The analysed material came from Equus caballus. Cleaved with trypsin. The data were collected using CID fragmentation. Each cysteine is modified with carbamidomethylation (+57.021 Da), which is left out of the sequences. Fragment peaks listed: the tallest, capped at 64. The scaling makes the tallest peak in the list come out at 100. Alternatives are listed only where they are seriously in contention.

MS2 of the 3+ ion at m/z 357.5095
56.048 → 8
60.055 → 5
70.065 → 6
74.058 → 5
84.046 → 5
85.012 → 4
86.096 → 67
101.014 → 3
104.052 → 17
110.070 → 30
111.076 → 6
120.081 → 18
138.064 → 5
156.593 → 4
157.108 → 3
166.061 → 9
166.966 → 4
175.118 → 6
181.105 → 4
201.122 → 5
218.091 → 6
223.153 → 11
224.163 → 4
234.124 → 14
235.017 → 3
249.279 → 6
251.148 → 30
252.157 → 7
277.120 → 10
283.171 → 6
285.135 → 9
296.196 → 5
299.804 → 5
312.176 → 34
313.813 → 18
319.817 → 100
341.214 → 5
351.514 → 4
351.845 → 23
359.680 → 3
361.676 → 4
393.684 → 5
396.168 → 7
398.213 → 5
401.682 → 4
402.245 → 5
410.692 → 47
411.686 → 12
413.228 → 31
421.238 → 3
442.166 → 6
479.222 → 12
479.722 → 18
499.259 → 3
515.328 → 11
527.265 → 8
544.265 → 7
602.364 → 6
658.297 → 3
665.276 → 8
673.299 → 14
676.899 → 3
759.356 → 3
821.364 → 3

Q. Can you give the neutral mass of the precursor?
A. (m/z − 1.00728) × 3 = 1069.507 Da.

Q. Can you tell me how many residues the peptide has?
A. Peptide length = 8 residues.

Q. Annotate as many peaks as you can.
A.
86.096,immonium L/I
104.052,immonium M
110.070,immonium H
120.081,immonium F
156.593,y2++
157.108,y1-H2O
175.118,y1
223.153,a2
251.148,b2
277.120,internal FE
285.135,internal HF
312.176,y2
319.817,y7+++
351.514,precursor-H2O+++
398.213,b3
401.682,y6-H2O++
410.692,y6++
413.228,y3
479.222,y7++
527.265,b4
544.265,y4
658.297,b5
673.299,y5
759.356,b6

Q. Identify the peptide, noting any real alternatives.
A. LHFEMTHR
ID confidence: secure, 99%